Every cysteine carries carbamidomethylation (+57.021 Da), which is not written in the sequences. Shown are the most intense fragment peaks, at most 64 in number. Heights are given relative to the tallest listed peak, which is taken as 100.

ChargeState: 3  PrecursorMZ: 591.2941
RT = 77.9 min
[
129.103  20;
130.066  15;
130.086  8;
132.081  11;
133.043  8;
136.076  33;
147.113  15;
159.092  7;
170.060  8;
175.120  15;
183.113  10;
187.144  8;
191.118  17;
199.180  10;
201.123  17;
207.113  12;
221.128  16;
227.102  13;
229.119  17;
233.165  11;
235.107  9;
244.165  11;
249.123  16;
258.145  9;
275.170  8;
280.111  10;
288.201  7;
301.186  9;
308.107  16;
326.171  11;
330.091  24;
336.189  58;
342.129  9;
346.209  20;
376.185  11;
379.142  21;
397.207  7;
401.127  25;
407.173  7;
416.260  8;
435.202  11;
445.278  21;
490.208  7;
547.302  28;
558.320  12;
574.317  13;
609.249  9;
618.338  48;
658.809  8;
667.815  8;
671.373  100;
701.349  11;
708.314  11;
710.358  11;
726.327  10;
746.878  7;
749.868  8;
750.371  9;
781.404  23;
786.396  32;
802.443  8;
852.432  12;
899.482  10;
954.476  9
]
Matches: {"AFCFVTFLDPEVAQK": 0.99}
Mods: only the fixed ones; Chemical formula: C83H122N18O23S; Theoretical neutral mass: 1770.8651 Da; Intensity explained: 43%; Backbone bonds with an ion: 10 of 14; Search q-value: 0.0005; Protein match: TAR DNA-binding protein 43 (PSYICH_LOCUS3554, A0A9P0G6Y8); Order taken from the database: A1-C3, F4-T6
Fragment ions:
ion	m/z
y1-H2O	129.10
y1-NH3	130.09
imm C(cam)	133.04
y1	147.11
a2	191.12
y2-NH3	258.15
y2	275.17
internal-LDP	326.17
y6^2+	336.19
internal-DPE	342.13
y3	346.21
internal-FLD	376.19
b3	379.14
internal-PEVA	397.21
internal-CFV	407.17
y4	445.28
y5	574.32
y6	671.37
b6-H2O	708.31
b6	726.33
y7	786.40
y8	899.48

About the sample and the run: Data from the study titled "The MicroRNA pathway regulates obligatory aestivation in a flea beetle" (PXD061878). organism=Psylliodes chrysocephalus. Sample details: material: whole body, adult females (pool of 4). Digestion of the proteins employed trypsin. Fragmentation was carried out by HCD, with Q Exactive as the instrument.